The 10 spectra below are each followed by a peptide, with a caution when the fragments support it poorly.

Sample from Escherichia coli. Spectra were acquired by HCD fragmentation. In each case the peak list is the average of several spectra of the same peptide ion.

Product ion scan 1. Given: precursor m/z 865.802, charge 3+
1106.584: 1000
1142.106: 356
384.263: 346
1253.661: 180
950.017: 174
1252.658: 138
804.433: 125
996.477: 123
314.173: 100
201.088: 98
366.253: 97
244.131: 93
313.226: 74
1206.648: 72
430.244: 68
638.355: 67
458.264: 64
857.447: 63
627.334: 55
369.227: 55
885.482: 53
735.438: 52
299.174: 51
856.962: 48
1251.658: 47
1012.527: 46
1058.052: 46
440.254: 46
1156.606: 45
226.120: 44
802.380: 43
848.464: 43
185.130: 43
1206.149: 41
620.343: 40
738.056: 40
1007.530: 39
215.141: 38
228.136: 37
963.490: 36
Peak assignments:
735.438  y13++
950.017  y17++
1007.530  y18++
1058.052  y19++
1106.584  y20++
1142.106  y21++
1206.149  y22++
804.433  y22+++
185.130  b2
313.226  b3
384.263  b4
848.464  y15-NH3++
366.253  b4-H2O
201.088  internal-EA
314.173  internal-EAL
1206.648  y22++ iso1
Putative peptide: LAKAPTDGEQDRALMQEALLAVVR, probability 0.90

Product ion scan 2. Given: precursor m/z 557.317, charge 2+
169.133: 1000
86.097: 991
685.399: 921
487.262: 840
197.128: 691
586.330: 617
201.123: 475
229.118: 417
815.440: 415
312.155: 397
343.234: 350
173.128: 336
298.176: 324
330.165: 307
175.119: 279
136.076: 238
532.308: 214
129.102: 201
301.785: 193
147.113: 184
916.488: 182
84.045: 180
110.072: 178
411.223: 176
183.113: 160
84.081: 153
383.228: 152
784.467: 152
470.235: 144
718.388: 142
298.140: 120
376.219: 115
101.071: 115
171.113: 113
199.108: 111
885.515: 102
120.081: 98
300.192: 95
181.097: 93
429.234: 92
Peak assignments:
175.119  y1
487.262  y4
586.330  y5
685.399  y6
784.467  y7
885.515  y8
229.118  b2
330.165  b3
429.234  b4
470.235  y4-NH3
312.155  b3-H2O
411.223  b4-H2O
201.123  a2
169.133  internal-VP-CO
171.113  internal-PT-CO
181.097  internal-PT-H2O
197.128  internal-VP
199.108  internal-PT
298.176  internal-VPT
300.192  internal-TVV
86.097  Imm-L/I
Putative peptide: LDTVVVPTNR, probability 0.99

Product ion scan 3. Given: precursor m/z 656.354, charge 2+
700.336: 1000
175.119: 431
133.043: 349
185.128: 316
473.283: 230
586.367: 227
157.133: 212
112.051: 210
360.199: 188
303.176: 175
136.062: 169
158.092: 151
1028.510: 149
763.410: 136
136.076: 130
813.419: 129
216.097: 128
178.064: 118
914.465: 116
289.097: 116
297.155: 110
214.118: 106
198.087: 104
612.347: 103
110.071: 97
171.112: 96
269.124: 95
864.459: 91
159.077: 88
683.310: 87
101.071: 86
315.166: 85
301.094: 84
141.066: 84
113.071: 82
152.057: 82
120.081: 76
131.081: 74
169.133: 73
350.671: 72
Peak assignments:
175.119  y1
303.176  y2
700.336  y6
350.671  y6++
813.419  y7
914.465  y8
1028.510  y9
185.128  b2
158.092  y1-NH3
683.310  y6-NH3
157.133  a2
171.112  internal-AV
198.087  internal-NT-H2O
214.118  internal-VN
216.097  internal-NT
269.124  internal-PGN
297.155  internal-VNT-H2O
315.166  internal-VNT
101.071  Imm-Q
Putative peptide: LAVNTLPGNEQR, probability 0.99

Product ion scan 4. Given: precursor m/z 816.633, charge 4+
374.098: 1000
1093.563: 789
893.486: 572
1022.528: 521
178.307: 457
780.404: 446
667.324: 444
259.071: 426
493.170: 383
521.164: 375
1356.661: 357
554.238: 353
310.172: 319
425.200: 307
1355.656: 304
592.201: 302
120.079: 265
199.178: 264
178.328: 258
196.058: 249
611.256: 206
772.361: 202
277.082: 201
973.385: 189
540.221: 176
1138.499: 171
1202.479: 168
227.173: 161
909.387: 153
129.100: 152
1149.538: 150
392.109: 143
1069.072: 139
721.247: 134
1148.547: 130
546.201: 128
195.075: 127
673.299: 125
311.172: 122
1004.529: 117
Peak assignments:
540.221  y4
611.256  y5
973.385  y8
1202.479  y10
227.173  b2
673.299  b6
772.361  b7
909.387  y8-CH4SO
1138.499  y10-CH4SO
199.178  a2
120.079  Imm-F
Putative peptide: LLDSEDVFIDLLTDSGTGAVTQSM[+15.9949]QAAM[+15.9949]M[+15.9949]R, probability 0.60; another sequence or form, probability 0.40

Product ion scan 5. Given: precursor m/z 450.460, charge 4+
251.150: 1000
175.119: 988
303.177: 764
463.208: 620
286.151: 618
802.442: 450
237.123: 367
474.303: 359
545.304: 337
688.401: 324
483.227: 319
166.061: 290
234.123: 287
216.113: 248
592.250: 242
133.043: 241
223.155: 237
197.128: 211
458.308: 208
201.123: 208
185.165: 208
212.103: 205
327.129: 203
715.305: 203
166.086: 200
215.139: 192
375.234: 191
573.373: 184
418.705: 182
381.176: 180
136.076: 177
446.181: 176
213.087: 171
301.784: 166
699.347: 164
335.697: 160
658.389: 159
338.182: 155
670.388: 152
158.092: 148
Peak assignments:
175.119  y1
303.177  y2
463.208  y3
592.250  y4
251.150  b2
338.182  b3
699.347  b6
418.705  b7++
483.227  b8++
158.092  y1-NH3
286.151  y2-NH3
446.181  y3-NH3
223.155  a2
133.043  Imm-C(cam)
Putative peptide: LHSVDFHEIEEC[+57.0215]QR, probability 0.99

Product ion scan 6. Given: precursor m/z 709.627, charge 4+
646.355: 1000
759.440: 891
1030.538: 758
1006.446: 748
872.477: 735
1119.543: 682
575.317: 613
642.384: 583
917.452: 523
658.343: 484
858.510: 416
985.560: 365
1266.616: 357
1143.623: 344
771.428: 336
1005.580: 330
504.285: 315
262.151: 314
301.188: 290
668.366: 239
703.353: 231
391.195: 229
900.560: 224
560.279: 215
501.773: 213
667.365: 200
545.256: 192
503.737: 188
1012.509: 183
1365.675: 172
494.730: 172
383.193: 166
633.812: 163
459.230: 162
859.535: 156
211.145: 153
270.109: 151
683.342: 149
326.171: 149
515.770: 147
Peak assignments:
1012.509  y17++
Putative peptide: LFNLVQPDIAC[+57.0215]FGEKDFQQLALIR, probability 0.60; another sequence or form, probability 0.40

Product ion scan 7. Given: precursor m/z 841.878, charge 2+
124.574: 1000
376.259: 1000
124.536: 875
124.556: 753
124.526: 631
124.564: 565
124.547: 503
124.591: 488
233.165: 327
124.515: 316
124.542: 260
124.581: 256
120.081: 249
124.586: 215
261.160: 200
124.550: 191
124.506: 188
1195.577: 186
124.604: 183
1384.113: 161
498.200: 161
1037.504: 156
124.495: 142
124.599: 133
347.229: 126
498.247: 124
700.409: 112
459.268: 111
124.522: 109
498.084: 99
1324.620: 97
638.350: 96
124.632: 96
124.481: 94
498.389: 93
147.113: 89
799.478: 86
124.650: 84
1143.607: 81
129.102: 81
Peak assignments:
147.113  y1
347.229  y3
638.350  y5
261.160  b2
129.102  y1-H2O
1037.504  y9-H3PO4
1195.577  y11-H3PO4
1324.620  y12-H3PO4
233.165  a2
120.081  Imm-F
Putative peptide: LFEGTAS[+79.9663]QMYQSLK, probability 0.85; LFEGT[+79.9663]ASQMYQSLK, probability 0.05
The peaks do not settle the modification site.

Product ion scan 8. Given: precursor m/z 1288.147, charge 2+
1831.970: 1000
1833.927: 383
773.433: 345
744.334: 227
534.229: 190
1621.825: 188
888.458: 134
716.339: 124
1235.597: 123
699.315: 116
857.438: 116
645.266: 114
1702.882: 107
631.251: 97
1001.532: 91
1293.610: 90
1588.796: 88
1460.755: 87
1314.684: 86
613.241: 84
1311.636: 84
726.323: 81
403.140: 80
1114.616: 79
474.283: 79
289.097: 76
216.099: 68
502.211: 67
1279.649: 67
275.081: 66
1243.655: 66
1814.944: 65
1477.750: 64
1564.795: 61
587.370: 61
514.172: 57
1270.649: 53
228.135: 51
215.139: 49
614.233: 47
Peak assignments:
474.283  y3
587.370  y4
773.433  y6
888.458  y7
1001.532  y8
1114.616  y9
1243.655  y10
1314.684  y11
1477.750  y12
1564.795  y13
1621.825  y14
1831.970  y16
645.266  b6
744.334  b7
1460.755  y12-NH3
1814.944  y16-NH3
726.323  b7-H2O
215.139  a2
716.339  a7
1279.649  p-NH3++
228.135  internal-QV
275.081  internal-GGC[+57.0215]
289.097  internal-C[+57.0215]Q
403.140  internal-GGC[+57.0215]Q
Putative peptide: LEGGC[+57.0215]QVPIGSYAELIDGEIWLR, probability 0.99

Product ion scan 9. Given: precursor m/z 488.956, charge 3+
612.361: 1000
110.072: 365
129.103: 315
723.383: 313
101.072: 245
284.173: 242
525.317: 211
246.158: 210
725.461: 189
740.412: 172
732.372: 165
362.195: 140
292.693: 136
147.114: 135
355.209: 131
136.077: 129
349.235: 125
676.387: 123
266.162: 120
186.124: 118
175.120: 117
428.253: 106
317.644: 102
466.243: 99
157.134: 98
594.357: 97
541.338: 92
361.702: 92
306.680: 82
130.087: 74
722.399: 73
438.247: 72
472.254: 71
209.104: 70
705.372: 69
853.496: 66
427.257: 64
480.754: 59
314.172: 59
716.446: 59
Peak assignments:
147.114  y1
284.173  y2
355.209  y3
525.317  y5
740.412  y7
676.387  y13++
428.253  b4
541.338  b5
612.361  b6
725.461  b7
427.257  b8++
129.103  y1-H2O
130.087  y1-NH3
266.162  y2-H2O
722.399  y7-H2O
723.383  y7-NH3
361.702  y7-H2O++
362.195  y7-NH3++
594.357  b6-H2O
186.124  internal-GK
209.104  internal-AH
314.172  internal-ELA
101.072  Imm-Q
110.072  Imm-H
Putative peptide: LGKELALQSGLAHK, probability 0.99

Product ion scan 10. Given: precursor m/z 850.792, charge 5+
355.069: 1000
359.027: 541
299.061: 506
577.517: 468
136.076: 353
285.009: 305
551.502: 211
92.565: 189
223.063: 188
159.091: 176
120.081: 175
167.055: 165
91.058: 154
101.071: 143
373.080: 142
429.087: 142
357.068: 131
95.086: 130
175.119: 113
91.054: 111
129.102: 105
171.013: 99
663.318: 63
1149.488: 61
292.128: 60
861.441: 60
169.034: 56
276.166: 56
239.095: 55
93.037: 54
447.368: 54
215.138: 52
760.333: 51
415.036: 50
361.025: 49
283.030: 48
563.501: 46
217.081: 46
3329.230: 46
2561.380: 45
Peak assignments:
175.119  y1
276.166  y2
663.318  y5
1149.488  y9
861.441  b8
760.333  y6-NH3
101.071  Imm-Q
120.081  Imm-F
136.076  Imm-Y
159.091  Imm-W
Putative peptide: LGFKGETQVTDQLTGYGQWEYQIQGN[+0.9840]SAENENNSWTR, probability 0.55; another sequence or form, probability 0.45